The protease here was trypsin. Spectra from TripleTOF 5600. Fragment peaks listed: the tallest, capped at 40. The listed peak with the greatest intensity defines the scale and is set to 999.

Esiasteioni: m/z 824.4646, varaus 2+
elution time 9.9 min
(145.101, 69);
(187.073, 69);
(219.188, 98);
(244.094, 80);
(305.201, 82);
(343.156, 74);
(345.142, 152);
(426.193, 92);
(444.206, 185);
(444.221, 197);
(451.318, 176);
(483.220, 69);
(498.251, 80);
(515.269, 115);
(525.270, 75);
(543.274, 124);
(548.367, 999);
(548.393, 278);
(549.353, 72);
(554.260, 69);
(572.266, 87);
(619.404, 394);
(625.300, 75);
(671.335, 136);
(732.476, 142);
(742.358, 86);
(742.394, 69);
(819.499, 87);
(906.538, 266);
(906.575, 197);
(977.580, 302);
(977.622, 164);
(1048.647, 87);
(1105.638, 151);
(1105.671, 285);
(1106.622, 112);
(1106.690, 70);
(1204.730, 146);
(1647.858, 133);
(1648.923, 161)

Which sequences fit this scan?
VTGGEVGAASSLAPK(+304.21) (secure)

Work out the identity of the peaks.
int(GGE): 244.094
int(GGEV): 343.156
int(TGGE): 345.142
b5-H2O: 426.193
b5: 444.206
y1: 451.318
b6-H2O: 525.270
b6: 543.274
y2: 548.367
y3: 619.404
b8: 671.335
y4: 732.476
b9: 742.358
y6: 906.538
y7: 977.580
y8: 1048.647
y9: 1105.638
y10: 1204.730

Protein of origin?
60S ribosomal protein L12 (Ahy_A08g039308, A0A445BVX4), residues 17 to 31; the same sequence is also encoded elsewhere (other genes: 1).